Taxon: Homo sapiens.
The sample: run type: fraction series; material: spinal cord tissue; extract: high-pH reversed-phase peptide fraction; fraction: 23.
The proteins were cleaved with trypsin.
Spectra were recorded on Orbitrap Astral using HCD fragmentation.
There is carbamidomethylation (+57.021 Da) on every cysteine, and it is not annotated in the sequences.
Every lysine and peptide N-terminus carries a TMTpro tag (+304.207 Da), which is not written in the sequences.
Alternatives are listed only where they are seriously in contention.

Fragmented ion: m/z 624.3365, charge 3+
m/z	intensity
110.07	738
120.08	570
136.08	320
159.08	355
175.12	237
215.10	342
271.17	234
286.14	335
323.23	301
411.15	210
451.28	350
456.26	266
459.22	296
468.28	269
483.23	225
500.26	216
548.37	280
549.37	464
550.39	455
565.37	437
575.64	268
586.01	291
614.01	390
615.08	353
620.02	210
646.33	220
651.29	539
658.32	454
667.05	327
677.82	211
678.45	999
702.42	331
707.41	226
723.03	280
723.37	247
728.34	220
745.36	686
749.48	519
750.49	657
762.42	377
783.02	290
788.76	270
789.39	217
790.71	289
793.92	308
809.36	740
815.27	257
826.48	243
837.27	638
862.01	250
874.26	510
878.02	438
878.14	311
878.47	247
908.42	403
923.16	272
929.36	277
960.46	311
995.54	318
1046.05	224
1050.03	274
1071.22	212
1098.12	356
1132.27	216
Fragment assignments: 175.12 is y1 +R, 651.29 is y5, 809.36 is y7 +SA, 908.42 is y8 +V, 565.37 is b2 +FL, 678.45 is b3 +L, 749.48 is b4 +A, 500.26 is y4-CH4SO, 658.32 is y6-CH4SO, 745.36 is y7-CH4SO, 120.08 is immonium F
Likeliest peptide: FLLAVDVSASM(+15.99)NQR
Confidence in the match: 0.99
Mods: oxidation on M11; Calculated monoisotopic mass: 1869.9943 Da; Intensity explained: 26%; Backbone bonds with an ion: 7 of 13; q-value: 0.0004; Organism: Homo sapiens